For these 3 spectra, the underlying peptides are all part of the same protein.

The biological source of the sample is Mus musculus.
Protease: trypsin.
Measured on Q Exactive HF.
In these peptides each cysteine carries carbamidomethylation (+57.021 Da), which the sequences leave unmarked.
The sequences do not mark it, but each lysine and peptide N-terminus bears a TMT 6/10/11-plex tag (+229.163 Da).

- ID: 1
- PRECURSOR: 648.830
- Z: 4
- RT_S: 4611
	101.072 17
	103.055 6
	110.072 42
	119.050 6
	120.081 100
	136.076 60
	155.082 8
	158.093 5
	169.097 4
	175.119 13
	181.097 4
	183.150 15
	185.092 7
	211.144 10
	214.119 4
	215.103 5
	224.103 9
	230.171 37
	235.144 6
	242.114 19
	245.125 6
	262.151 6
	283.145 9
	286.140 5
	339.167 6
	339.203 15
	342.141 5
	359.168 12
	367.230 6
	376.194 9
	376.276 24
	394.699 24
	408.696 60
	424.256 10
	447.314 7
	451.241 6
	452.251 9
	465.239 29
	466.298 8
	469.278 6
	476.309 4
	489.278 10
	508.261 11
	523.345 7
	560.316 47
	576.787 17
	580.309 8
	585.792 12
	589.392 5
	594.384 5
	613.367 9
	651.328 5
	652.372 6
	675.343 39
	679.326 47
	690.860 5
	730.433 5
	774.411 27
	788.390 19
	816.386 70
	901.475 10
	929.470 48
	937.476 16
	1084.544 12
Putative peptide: YDGNHIPGSPLQFYVDAINSR (very likely)
Peak identities: 175.119 y1, 262.151 y2, 376.194 y3, 489.278 y4, 560.316 y5, 675.343 y6, 774.411 y7, 937.476 y8, 1084.544 y9, 508.261 b2, 679.326 b4, 816.386 b5, 408.696 b5(2+), 929.470 b6, 465.239 b6(2+), 585.792 b9(2+), 690.860 b11(2+), 158.093 y1-17, 245.125 y2-17, 359.168 y3-17, 576.787 b9-18(2+), 651.328 a4, 788.390 a5, 901.475 a6, 155.082 int(PG), 183.150 int(IP-28), 185.092 int(SP), 211.144 int(IP), 215.103 int(VD), 224.103 int(PGS-18), 242.114 int(PGS), 286.140 int(VDA), 339.167 int(PGSP), 339.203 int(PLQ), 452.251 int(PGSPL), 580.309 int(PGSPLQ), 101.072 immonium Q, 110.072 immonium H, 120.081 immonium F, 136.076 immonium Y, 230.171 cleaved tag

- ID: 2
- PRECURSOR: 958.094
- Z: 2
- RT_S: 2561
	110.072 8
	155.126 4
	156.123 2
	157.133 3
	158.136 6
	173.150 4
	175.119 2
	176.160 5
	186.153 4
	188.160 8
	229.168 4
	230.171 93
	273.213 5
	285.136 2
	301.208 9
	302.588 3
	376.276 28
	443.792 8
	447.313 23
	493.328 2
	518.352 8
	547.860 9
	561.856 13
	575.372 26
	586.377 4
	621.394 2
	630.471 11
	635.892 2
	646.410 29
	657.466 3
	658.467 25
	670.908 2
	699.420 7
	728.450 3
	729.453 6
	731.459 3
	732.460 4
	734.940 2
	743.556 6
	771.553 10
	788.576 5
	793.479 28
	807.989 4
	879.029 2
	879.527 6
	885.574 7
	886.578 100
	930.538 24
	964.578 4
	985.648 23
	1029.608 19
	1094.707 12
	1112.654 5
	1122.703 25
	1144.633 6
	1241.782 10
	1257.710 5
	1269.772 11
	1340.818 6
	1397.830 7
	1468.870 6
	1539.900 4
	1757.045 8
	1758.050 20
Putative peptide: AKLDVHFAGAAK (near certain)
Peak identities: 376.276 y1, 447.313 y2, 518.352 y3, 575.372 y4, 646.410 y5, 793.479 y6, 930.538 y7, 1029.608 y8, 1144.633 y9, 1257.710 y10, 807.989 y11(2+), 301.208 b1, 658.467 b2, 771.553 b3, 886.578 b4, 985.648 b5, 1122.703 b6, 561.856 b6(2+), 1269.772 b7, 1340.818 b8, 670.908 b8(2+), 1397.830 b9, 699.420 b9(2+), 1468.870 b10, 734.940 b10(2+), 1539.900 b11, 273.213 a1, 630.471 a2, 743.556 a3, 1094.707 a6, 1241.782 a7, 285.136 int(HF), 586.377 int(KLD), 110.072 immonium H, 230.171 cleaved tag

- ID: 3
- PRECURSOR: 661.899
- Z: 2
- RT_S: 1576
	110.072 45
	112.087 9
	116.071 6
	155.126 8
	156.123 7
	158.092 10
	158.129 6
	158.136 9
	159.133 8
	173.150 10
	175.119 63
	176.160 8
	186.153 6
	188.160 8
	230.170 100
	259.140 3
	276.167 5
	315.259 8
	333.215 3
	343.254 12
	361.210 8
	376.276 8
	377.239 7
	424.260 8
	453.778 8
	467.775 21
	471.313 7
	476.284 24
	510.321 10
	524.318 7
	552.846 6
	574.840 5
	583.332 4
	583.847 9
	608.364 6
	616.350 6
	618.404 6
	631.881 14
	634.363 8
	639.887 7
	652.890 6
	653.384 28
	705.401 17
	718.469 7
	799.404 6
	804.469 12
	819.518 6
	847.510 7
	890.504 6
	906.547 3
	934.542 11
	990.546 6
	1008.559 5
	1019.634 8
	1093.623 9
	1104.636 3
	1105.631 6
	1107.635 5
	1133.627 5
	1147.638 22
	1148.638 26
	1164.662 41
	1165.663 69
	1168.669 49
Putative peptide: MKESITR (near certain)
Peak identities: 175.119 y1, 276.167 y2, 476.284 y4, 361.210 b1, 718.469 b2, 847.510 b3, 934.542 b4, 467.775 b4(2+), 524.318 b5(2+), 574.840 b6(2+), 158.092 y1-17, 259.140 y2-17, 333.215 a1, 819.518 a3, 906.547 a4, 652.890 parent-18(2+), 653.384 parent-17(2+), 112.087 immonium R-17, 230.170 cleaved tag
Another precursor seems to contribute: TTTTAVHIQPAQEQAR (3+), giving 634.363 b4, 705.401 b5, 799.404 y7, 804.469 b6

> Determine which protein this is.
Filamin-C (Flnc, Q8VHX6).